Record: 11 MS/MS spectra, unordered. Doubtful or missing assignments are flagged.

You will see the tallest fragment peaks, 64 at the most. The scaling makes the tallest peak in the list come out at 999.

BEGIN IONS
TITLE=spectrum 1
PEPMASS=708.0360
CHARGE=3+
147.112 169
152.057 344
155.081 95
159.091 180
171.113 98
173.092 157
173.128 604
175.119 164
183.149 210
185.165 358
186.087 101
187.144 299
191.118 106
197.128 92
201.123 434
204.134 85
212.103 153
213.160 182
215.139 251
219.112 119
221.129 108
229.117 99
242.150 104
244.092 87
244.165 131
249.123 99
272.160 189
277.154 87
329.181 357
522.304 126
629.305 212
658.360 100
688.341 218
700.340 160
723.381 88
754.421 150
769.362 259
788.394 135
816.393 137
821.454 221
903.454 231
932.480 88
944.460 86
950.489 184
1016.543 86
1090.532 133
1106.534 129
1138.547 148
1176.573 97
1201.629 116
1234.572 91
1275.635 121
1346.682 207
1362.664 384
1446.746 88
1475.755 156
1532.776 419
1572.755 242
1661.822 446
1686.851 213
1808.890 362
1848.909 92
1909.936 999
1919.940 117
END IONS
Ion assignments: none made
Peptide call: unassigned
Neutral mass: 2121.086 Da

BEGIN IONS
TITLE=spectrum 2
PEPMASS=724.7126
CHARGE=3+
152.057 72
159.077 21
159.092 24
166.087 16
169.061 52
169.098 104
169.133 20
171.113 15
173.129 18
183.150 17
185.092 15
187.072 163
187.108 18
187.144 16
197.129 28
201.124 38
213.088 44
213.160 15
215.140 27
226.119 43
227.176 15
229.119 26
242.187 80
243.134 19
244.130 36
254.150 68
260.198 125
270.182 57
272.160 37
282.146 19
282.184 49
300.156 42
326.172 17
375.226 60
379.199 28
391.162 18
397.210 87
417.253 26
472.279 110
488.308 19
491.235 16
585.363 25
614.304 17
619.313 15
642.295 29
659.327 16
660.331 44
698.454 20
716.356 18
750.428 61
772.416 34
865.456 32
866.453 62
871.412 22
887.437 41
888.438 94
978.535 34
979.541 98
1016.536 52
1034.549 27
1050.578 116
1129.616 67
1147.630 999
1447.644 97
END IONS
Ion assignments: 260.198 is y2 | 472.279 is y4 | 242.187 is a2 | 375.226 is y3 | 270.182 is b2 | 660.331 is b5 | 417.253 is b3 | 585.363 is y5 | 698.454 is y6 | 171.113 is b1
Peptide call: [Carbamidomethyl]-IVFENPDPSDGFVLIPDLK
Certainty: very likely
Molecular formula: C101H154N22O31
Mass error: +0.4 ppm
Explained intensity: 15%
Cleavages seen: 9 of 18
Neutral mass: 2171.116 Da

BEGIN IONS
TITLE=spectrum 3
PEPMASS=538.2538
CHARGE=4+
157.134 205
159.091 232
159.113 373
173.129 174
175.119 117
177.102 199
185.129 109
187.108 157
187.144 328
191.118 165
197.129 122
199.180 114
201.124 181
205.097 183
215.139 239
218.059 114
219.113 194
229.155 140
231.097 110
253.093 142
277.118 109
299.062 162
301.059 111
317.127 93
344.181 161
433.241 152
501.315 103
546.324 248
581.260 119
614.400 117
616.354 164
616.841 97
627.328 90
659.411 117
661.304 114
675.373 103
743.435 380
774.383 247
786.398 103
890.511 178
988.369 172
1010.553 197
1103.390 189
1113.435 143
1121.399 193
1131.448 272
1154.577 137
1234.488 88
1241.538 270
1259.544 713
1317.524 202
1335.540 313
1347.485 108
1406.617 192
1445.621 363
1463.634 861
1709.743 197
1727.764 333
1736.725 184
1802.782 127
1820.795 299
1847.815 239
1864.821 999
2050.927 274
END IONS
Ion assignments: none made
Peptide call: none found
Neutral mass: 2148.986 Da

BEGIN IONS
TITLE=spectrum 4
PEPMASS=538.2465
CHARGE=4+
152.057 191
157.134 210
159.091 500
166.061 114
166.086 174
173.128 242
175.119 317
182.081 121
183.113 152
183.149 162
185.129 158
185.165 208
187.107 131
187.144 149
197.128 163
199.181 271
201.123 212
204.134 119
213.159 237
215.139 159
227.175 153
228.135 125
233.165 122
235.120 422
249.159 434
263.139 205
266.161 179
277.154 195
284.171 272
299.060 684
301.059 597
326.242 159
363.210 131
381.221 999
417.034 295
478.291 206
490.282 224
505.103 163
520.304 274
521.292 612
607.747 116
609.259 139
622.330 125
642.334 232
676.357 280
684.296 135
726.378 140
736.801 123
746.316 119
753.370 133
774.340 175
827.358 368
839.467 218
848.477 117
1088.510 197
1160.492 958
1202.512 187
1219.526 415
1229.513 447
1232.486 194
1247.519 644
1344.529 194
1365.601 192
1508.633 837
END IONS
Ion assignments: 381.221 is y3 | 1160.492 is b10 | 1508.633 is b13 | 1247.519 is b11 | 1229.513 is b11-H2O | 249.159 is a2 | 1219.526 is a11 | 284.171 is y2 | 642.334 is y5 | 277.154 is b2 | 1344.529 is y11-NH3 | 266.161 is y2-H2O | 363.210 is y3-H2O | 736.801 is y12-H2O^2 | 607.747 is y10^2
Peptide call: YLLNGVEFADSFNFNPHK and a calcium ion in place of two protons (+37.947 Da), position not fixed by the fragments
Certainty: toss-up
Neutral mass: 2148.957 Da

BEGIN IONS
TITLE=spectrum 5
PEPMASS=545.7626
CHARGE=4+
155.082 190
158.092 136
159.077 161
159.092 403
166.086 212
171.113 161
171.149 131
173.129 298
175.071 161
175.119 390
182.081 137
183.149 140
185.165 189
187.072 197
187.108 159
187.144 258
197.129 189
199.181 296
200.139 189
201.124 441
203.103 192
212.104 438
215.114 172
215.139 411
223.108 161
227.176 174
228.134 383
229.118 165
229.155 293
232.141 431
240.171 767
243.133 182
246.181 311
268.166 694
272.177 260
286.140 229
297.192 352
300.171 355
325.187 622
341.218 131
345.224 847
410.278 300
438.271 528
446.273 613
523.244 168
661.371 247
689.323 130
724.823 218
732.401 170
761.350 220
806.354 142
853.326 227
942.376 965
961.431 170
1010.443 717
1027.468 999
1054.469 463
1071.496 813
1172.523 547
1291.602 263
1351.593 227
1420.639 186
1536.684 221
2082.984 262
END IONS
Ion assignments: 345.224 is y3 | 325.187 is b4 | 446.273 is y4 | 1172.523 is b12 | 438.271 is b5 | 212.104 is b3 | 232.141 is y2 | 175.119 is y1 | 228.134 is int(GGL) | 297.192 is a4 | 410.278 is a5 | 2082.984 is y20 | 761.350 is b8 | 155.082 is b2 | 215.114 is y2-NH3 | 732.401 is y7 | 961.431 is b10 | 158.092 is y1-NH3 | 341.218 is int(GGLL)
Peptide call: PGGLLLGDEAPNFEANTTIGR, carrying a calcium ion in place of two protons (+37.947 Da) at an undetermined site
Certainty: very likely
Neutral mass: 2179.021 Da

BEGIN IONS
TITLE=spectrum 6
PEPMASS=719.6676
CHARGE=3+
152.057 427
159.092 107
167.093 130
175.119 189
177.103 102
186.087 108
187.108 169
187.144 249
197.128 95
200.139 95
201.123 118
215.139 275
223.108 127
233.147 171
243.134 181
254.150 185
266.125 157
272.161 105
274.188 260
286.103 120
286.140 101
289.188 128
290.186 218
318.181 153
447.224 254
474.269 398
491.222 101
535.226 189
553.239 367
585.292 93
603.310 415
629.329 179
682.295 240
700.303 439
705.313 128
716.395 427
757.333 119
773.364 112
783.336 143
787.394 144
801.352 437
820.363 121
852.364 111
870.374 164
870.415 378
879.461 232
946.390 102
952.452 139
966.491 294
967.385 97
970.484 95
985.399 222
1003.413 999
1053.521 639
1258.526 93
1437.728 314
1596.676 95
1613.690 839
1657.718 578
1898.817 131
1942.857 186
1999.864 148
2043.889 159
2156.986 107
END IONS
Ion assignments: 1657.718 is y14 | 215.139 is b2 | 274.188 is y2 | 187.144 is a2 | 175.119 is y1 | 1942.857 is y17 | 254.150 is b3-H2O | 629.329 is y5 | 2043.889 is y18 | 787.394 is y7 | 820.363 is y14-H2O^2 | 2156.986 is precursor | 272.161 is b3 | 197.128 is b2-H2O
Peptide call: ITGLDPAEPYFQGTPEEVR with a potassium ion in place of a proton (+37.956 Da) (unlocalised)
Certainty: toss-up
Neutral mass: 2155.981 Da

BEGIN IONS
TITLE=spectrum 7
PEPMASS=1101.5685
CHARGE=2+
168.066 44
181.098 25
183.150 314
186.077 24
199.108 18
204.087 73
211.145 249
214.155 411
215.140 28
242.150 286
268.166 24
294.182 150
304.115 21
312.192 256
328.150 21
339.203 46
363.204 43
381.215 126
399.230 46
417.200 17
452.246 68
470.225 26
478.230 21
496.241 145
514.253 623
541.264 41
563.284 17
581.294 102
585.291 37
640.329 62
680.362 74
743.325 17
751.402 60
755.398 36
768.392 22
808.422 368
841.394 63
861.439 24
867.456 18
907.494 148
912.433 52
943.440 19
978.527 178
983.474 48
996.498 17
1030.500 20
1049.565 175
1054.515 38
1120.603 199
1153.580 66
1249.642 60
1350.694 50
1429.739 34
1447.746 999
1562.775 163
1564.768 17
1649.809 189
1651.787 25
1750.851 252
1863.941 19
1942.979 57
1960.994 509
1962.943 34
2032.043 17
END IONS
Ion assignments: 1447.746 is y15 | 514.253 is int(PITSD) | 1960.994 is y20 | 214.155 is a2 | 808.422 is y8 | 183.150 is int(PI-CO) | 242.150 is b2 | 312.192 is int(PIT) | 211.145 is int(PI) | 1120.603 is y12 | 1649.809 is y17 | 978.527 is y10 | 1049.565 is y11 | 1562.775 is y16 | 294.182 is y2 | 907.494 is y9 | 381.215 is y3 | 581.294 is y5 | 680.362 is y6 | 452.246 is y4 | 1153.580 is b11 | 751.402 is y7 | 1249.642 is y13 | 1942.979 is y20-H2O | 1350.694 is y14 | 339.203 is b3 | 363.204 is y3-H2O | 541.264 is int(PTEAAA) | 755.398 is b7 | 1429.739 is y15-H2O | 215.140 is int(IT) | 470.225 is int(PTEAA) | 181.098 is int(PT-H2O) | 328.150 is int(PTE) | 304.115 is int(TSD) | 1863.941 is y19 | 199.108 is int(PT) | 563.284 is y5-H2O | 2032.043 is y21 | 417.200 is int(ITSD)
Peptide call: [Carbamidomethyl]-LAPITSDPTEAAAVGAVEASFK
Certainty: very likely
Molecular formula: C97H156N24O34
Mass error: +0.4 ppm
Explained intensity: 85%
Cleavages seen: 19 of 21
Neutral mass: 2201.122 Da

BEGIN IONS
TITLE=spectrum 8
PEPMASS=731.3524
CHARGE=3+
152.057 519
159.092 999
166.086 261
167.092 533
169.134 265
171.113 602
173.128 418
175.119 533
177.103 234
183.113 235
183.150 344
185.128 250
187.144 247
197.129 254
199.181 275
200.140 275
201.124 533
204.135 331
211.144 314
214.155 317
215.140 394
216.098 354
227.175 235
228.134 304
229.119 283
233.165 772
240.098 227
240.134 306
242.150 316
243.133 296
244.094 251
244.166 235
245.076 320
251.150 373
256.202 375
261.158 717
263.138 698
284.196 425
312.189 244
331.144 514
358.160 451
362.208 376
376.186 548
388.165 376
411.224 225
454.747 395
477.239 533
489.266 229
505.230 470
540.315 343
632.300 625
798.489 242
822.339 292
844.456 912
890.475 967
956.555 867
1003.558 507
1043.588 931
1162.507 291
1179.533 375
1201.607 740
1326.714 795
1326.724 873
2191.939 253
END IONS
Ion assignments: 159.092 is immonium W | 1043.588 is y9 | 956.555 is y8 | 1326.714 is y11 | 171.113 is b2 | 331.144 is b3 | 204.135 is y1 | 798.489 is y6
Peptide call: LGC[Carbamidomethyl]FSDDAPWSGTLDRPLK[Carbamidomethyl]
Certainty: long shot
Neutral mass: 2191.035 Da

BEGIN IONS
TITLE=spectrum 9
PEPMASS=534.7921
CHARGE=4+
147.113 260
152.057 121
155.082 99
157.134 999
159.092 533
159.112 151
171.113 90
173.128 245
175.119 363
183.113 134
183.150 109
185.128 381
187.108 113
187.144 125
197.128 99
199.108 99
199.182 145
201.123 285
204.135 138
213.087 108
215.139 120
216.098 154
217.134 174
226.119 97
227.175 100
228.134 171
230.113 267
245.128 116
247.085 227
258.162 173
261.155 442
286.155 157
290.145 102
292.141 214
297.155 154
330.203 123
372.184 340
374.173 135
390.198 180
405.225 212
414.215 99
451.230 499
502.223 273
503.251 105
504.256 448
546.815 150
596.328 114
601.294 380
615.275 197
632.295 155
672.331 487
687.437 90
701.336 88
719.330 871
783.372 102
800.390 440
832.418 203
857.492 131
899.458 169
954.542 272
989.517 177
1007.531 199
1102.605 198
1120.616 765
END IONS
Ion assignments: 157.134 is a2 | 719.330 is y7 | 261.155 is y3 | 185.128 is b2 | 372.184 is y4-H2O | 147.113 is y1 | 292.141 is int(PGH) | 405.225 is int(LPGH) | 832.418 is y8 | 615.275 is y6-NH3 | 390.198 is y4 | 632.295 is y6 | 204.135 is y2 | 374.173 is int(PFE) | 596.328 is b11^2 | 187.108 is y2-NH3
Peptide call: ALPGHLKPFETLLSQNQ[Deamidated]GGK
Certainty: likely
Other possibilities: ALPGHLKPFETLLSQ[Deamidated]NQGGK (long shot)
The peaks do not settle the modification site.
Neutral mass: 2135.139 Da

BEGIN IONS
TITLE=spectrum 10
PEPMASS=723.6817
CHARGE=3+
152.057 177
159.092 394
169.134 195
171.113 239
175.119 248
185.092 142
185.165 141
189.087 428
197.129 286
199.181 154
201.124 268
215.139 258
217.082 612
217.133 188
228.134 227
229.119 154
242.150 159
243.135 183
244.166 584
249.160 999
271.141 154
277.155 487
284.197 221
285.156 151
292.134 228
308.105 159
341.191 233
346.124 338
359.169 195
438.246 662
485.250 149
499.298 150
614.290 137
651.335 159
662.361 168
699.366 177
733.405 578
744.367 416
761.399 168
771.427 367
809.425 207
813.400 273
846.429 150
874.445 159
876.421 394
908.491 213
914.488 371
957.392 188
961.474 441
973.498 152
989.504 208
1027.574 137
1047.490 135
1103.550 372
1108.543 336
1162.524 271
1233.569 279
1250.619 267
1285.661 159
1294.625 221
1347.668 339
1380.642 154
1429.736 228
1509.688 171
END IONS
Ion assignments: 249.160 is a2 | 438.246 is y3 | 277.155 is b2 | 1233.569 is y10 | 813.400 is y6 | 1162.524 is y9 | 341.191 is y2 | 989.504 is b9-H2O | 359.169 is int(FNP) | 699.366 is y5 | 1509.688 is y12 | 1380.642 is y11 | 271.141 is int(NGV) | 285.156 is int(LNG) | 1047.490 is y8
Peptide call: YLLNGVEFADSFNFNPH[Carbamidomethyl]K
Certainty: likely
Neutral mass: 2168.023 Da

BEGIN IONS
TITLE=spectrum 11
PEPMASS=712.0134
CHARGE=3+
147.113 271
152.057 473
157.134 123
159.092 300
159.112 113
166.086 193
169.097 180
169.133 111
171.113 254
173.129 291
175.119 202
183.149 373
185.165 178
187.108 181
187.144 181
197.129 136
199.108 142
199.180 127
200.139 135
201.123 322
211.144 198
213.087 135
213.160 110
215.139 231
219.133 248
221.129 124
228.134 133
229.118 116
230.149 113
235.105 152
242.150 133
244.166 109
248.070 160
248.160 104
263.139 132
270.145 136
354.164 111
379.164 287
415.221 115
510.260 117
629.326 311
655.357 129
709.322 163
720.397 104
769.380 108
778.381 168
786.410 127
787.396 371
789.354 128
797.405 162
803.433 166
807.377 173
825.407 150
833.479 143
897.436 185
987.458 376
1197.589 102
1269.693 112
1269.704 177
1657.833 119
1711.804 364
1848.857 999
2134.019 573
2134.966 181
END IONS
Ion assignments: 1848.857 is y16 | 2134.019 is precursor | 1711.804 is y15 | 147.113 is y1 | 187.108 is b2 | 169.097 is b2-H2O | 825.407 is y7 | 230.149 is y2-H2O | 159.112 is a2 | 248.160 is y2
Peptide call: VSVHDEDDVSLIQELANTK + a sodium ion in place of a proton (+21.982 Da) (site open)
Certainty: long shot
Neutral mass: 2133.018 Da

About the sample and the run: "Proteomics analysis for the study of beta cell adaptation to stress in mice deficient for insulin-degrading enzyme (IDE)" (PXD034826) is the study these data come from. Sampled organism(s): Mus musculus. The study asks how deficiency of insulin-degrading enzyme (IDE) affects protein homeostasis and the unfolded protein response in pancreatic beta cells. Islets from three IDE knockout and three wild-type non-obese diabetic (NOD) mice were compared by label-free proteomics, each sample injected three times. Digestion enzyme: trypsin. What were the spectra measured on? timsTOF. Charge deconvolution was applied to those fragments whose charge was readable.